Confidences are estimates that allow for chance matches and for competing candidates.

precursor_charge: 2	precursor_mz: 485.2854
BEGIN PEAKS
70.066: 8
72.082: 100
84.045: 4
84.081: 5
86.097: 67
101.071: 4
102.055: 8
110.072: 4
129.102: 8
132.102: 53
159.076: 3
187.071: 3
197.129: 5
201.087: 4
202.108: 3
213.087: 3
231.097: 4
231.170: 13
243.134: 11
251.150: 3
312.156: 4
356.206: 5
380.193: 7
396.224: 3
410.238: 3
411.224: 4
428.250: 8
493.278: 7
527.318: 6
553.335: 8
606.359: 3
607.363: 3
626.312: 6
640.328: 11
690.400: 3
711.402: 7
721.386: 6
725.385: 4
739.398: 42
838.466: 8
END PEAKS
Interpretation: GEKLPDVVL
Conf.: 99%
Modifications: none | Molecular formula: C44H76N10O14 | Explained intensity: 78% | Backbone bonds with an ion: 5 of 8 | Protein match: DNA-directed RNA polymerase III subunit RPC7 (POLR3G, O15318) | Location: 24-32 | Species: Homo sapiens | Measured neutral mass: 968.556 Da
Interpreted peaks:
  132.102 y1
  231.170 y2
  187.071 b2
  428.250 b4
  640.328 b6
  739.398 b7
  838.466 b8
  410.238 b4-H2O
  411.224 b4-NH3
  312.156 b6-NH3^2
  721.386 b7-H2O
  159.076 a2
  711.402 a7
  213.087 internal PD
  70.066 imm(P)
  72.082 imm(V)
  84.045 imm(E-H2O)
  84.081 imm(K-NH3)
  86.097 imm(L/I)
  102.055 imm(E)

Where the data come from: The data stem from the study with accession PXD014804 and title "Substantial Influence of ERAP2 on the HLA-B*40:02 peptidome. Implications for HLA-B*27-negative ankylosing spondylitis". Taxon: Homo sapiens. No protease was used to prepare these peptides. Data were collected with HCD fragmentation on Q Exactive.